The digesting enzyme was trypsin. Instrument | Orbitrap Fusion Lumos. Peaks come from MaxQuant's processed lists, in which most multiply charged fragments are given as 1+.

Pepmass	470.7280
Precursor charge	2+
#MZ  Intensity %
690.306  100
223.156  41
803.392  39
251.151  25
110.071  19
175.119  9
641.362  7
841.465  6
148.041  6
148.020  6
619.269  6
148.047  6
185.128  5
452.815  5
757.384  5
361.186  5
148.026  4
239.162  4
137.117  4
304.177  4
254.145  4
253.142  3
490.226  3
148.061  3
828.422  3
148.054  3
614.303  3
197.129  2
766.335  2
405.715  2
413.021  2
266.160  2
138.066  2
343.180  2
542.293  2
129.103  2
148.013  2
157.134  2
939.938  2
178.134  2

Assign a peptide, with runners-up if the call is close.
* HIAEEADR 99%

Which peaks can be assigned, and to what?
ion	m/z
y6	690.306
a2	223.156
y7	803.392
b2	251.151
imm(H)	110.071
y1	175.119
y5	619.269
internal-IA	185.128
y3	361.186
b3-18	304.177
y4	490.226
b7	766.335
internal-IA-28	157.134

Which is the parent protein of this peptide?
Tropomyosin alpha-3 chain (TPM3, P06753), residues 154 to 161; number of other genes with the same peptide: 1.

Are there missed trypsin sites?
Zero missed sites.

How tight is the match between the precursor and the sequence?
The theoretical value, m/z 470.7278, yields a relative error of +0.5 ppm.

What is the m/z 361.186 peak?
m/z 361.186 is labelled y3, which refers to the last 3 residues (ADR), charge 1+.